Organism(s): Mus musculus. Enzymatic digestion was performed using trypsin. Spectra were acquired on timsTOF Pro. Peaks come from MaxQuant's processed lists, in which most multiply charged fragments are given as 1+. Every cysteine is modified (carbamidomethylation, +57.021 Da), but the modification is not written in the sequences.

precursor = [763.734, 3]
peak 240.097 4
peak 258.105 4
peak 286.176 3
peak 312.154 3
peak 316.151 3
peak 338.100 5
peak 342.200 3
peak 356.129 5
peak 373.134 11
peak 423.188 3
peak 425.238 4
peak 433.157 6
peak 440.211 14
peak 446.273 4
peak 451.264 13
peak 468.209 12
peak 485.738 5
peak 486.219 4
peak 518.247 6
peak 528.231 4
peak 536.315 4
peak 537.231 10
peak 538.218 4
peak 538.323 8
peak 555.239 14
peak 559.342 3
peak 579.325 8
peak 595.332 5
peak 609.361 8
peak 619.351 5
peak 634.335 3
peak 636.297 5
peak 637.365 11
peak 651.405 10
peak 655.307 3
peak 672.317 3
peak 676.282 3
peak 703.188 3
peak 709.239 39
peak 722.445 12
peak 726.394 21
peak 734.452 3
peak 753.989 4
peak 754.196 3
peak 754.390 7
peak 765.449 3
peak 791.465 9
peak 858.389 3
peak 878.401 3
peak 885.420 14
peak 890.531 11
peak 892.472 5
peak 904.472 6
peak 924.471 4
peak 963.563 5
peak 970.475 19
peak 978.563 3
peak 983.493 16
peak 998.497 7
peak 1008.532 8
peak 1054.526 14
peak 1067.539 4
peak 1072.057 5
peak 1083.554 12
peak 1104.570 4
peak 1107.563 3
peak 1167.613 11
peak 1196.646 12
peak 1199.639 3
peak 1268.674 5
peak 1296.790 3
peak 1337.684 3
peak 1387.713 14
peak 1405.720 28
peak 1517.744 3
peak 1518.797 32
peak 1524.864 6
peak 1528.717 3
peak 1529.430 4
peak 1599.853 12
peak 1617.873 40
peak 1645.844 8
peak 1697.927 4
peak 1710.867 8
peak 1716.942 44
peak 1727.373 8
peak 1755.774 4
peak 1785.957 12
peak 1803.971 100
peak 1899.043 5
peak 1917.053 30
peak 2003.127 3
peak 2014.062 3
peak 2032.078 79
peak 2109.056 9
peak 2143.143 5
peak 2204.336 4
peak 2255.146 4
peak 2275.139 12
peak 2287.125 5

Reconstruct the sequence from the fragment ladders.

Neutral mass 2288.180 Da (precursor m/z 763.734, 3+).

y series read C-terminus first; origin at water plus a proton (19.018):
y 451.264: +432.246 = a gap that this step does not resolve
y 579.325: +128.061 = Q
y 726.394: +147.069 = F
y 983.493: +257.099 = perhaps A + W, or C(+57.02) + P, or E + Q (order unknown)
y 1054.526: +71.033 = A
y 1167.613: +113.087 = L/I
y 1268.674: +101.061 = T
y 1405.720: +137.046 = H
y 1518.797: +113.077 = L/I
y 1617.873: +99.076 = V
y 1716.942: +99.069 = V
y 1803.971: +87.029 = S
y 1917.053: +113.082 = L/I
y 2032.078: +115.025 = D
From the last y ion to the whole peptide (MH+): 257.11 = perhaps A + W, or E + Q (order unknown)

We read the b series from the N-terminus, starting from a proton (1.007):
b2 258.105: +257.098 = perhaps A + W, or C(+57.02) + P, or E + Q (order unknown)
b3 373.134: +115.029 = D
b4 486.219: +113.085 = L/I
b 672.317: +186.098 = perhaps W, or S + V (order unknown)
b 1710.867: +1038.550 = a gap that this step does not resolve

So far the sequence reads {257.098}DLSVVLHTLA{257.099}FQ{432.246}, with masses in place of the unread parts. Any L could be I.

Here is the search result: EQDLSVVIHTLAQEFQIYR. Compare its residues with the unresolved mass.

257.098 Da is EQ, whose residues add up to 257.101.
257.099 Da is QE, whose residues add up to 257.101.
432.246 Da is IYR, whose residues add up to 432.249.
Calculated mass 2288.180 Da; observed 2288.180 Da.

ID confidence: almost certain, 99%
Fragment matches:
- b(2)-H2O, 240.10
- b(2), 258.11
- int SVV, 286.18
- int DLS, 316.15
- b(3), 373.13
- y(3), 451.26
- b(4)-H2O, 468.21
- b(4), 486.22
- b(5)-H2O, 555.24
- y(4), 579.33
- b(6), 672.32
- y(5), 726.39
- y(7), 983.49
- y(8), 1054.53
- y(18)-NH3²⁺, 1072.06
- b(10)-H2O, 1104.57
- y(9), 1167.61
- y(10), 1268.67
- y(11)-H2O, 1387.71
- y(11), 1405.72
- y(12), 1518.80
- y(13)-H2O, 1599.85
- y(13), 1617.87
- b(15), 1710.87
- y(14), 1716.94
- y(15)-H2O, 1785.96
- y(15), 1803.97
- y(16)-H2O, 1899.04
- y(16), 1917.05
- y(17)-H2O, 2014.06
- y(17), 2032.08